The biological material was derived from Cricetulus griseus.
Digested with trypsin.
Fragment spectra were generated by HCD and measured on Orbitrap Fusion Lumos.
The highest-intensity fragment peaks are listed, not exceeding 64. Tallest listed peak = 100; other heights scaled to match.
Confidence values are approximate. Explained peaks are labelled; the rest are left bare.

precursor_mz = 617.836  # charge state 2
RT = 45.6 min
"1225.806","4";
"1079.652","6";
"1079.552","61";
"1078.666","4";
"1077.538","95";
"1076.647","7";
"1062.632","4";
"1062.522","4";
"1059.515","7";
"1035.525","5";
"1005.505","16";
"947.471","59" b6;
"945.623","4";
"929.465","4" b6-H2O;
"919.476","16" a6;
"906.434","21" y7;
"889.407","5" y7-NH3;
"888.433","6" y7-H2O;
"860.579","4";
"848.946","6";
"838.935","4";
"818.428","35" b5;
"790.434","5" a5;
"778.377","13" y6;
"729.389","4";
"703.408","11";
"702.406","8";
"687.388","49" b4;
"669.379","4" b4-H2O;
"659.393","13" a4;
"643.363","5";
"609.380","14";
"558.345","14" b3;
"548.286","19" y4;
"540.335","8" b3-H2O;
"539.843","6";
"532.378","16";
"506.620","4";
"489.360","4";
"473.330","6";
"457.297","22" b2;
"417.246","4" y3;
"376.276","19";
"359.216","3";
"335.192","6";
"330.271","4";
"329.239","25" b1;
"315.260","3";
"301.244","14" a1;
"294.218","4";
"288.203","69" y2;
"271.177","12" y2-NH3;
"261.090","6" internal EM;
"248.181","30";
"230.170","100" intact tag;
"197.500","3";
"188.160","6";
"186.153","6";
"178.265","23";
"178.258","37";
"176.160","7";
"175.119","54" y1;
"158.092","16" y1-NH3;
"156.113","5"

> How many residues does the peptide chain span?
A total of 8 residues.

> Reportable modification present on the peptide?
Yes. The peptide carries the following: a TMT 6/10/11-plex tag on the N-terminus.

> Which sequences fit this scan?
[TMT6plex]-VQTEMELR - secure, 99%

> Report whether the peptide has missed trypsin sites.
No site was missed.